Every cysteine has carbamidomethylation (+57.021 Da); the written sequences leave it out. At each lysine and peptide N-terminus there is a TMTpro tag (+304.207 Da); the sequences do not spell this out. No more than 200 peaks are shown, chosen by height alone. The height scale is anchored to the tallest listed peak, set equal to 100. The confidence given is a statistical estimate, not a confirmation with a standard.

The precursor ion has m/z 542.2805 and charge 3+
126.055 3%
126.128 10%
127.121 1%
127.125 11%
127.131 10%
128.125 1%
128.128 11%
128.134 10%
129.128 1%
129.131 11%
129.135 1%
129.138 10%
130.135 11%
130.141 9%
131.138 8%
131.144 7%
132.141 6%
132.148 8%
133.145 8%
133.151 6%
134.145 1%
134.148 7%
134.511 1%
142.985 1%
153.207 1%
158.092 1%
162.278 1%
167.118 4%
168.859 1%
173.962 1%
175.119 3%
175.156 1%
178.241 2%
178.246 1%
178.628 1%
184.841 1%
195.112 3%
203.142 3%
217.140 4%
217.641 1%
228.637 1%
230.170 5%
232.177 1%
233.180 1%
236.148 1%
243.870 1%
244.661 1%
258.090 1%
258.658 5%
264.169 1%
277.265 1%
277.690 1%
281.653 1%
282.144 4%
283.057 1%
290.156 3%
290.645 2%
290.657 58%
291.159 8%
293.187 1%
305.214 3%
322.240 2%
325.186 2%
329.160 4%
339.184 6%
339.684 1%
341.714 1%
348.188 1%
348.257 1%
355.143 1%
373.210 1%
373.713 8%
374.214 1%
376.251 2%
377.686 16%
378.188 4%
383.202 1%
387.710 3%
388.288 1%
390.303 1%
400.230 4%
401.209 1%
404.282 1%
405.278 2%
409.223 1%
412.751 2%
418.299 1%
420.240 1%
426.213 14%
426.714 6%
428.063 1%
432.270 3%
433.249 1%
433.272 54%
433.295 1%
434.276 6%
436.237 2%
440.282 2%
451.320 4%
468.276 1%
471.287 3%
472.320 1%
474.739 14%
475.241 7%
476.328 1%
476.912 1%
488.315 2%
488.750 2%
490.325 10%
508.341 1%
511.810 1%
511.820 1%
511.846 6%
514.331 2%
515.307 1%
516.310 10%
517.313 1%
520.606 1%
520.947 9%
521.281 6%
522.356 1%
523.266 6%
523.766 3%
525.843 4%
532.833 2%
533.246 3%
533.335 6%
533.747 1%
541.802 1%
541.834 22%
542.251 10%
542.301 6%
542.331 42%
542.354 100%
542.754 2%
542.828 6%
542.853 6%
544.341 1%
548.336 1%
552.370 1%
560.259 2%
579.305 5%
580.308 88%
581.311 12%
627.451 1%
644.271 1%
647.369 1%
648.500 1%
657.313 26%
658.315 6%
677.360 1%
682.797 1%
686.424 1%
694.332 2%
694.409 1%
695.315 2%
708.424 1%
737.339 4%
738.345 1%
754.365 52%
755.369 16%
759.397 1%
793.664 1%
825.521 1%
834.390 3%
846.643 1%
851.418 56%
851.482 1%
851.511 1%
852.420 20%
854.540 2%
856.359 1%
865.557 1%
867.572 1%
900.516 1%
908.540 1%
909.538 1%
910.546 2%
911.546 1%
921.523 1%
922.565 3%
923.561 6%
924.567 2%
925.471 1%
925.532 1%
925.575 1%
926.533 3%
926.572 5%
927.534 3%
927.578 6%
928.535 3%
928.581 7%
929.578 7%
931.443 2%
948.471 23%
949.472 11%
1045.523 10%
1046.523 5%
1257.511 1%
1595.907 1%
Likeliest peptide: QM[Oxidation]PPPPPCPAGR 99%
Modified residues: oxidation on M2 | Elemental formula: C64[13C]7H114N18[15N]2O19S2 | Mass error: +0.7 ppm | Bond coverage: 9 of 11 | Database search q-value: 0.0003 | Precursor neutral mass: 1623.820 Da | Order taken from the database: P9-G11
Ions assigned: 175.12 (y1 +R); 400.23 (y4 +PAG); 560.26 (y5 +C); 657.31 (y6 +P); 329.16 (y6^2+); 754.37 (y7 +P); 377.69 (y7^2+); 851.42 (y8 +P); 426.21 (y8^2+); 948.47 (y9 +P); 474.74 (y9^2+); 1045.52 (y10 +P); 523.27 (y10^2+); 433.27 (b1 +Q); 580.31 (b2 +M[Oxidation]); 677.36 (b3 +P); 158.09 (y1-NH3); 383.20 (y4-NH3); 737.34 (y7-NH3); 834.39 (y8-NH3); 931.44 (y9-NH3); 516.31 (b2-CH4SO); 405.28 (a1); 520.95 (precursor-CH4SO^3+); 167.12 (internal-PP-CO); 195.11 (internal-PP); 258.09 (internal-PC); 355.14 (internal-PPC); 305.21 (whole tag); 126.13 (tag reporter); 127.12 (tag reporter); 127.13 (tag reporter); 127.13 (tag reporter); 128.13 (tag reporter); 128.13 (tag reporter); 128.13 (tag reporter); 129.13 (tag reporter); 129.13 (tag reporter); 129.14 (tag reporter); 129.14 (tag reporter); 130.14 (tag reporter); 130.14 (tag reporter); 131.14 (tag reporter); 131.14 (tag reporter); 132.14 (tag reporter); 132.15 (tag reporter); 133.15 (tag reporter); 133.15 (tag reporter); 134.15 (tag reporter); 134.15 (tag reporter); 378.19 (y7^2+ isotope); 426.71 (y8^2+ isotope); 434.28 (b1 isotope); 475.24 (y9^2+ isotope); 517.31 (b2-CH4SO isotope); 521.28 (precursor-CH4SO^3+ isotope); 523.77 (y10^2+ isotope); 581.31 (b2 isotope); 658.32 (y6 isotope); 738.35 (y7-NH3 isotope); 755.37 (y7 isotope); 852.42 (y8 isotope); 949.47 (y9 isotope); 1046.52 (y10 isotope)

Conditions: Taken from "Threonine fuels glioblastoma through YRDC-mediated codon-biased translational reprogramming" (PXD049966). The material is from Homo sapiens. Cell pellets lysed in NP-40 buffer with protease and phosphatase inhibitors; 50 µg protein trypsin-digested, TMTpro labelled, fractionated, and analysed on an Orbitrap Fusion Lumos with MS2 acquisition. The sample: strain: GSC456; material: glioblastoma stem cells; health: glioblastoma; fraction: 04. The peptides result from digestion with trypsin. Instrument and fragmentation method: Orbitrap Fusion Lumos, HCD.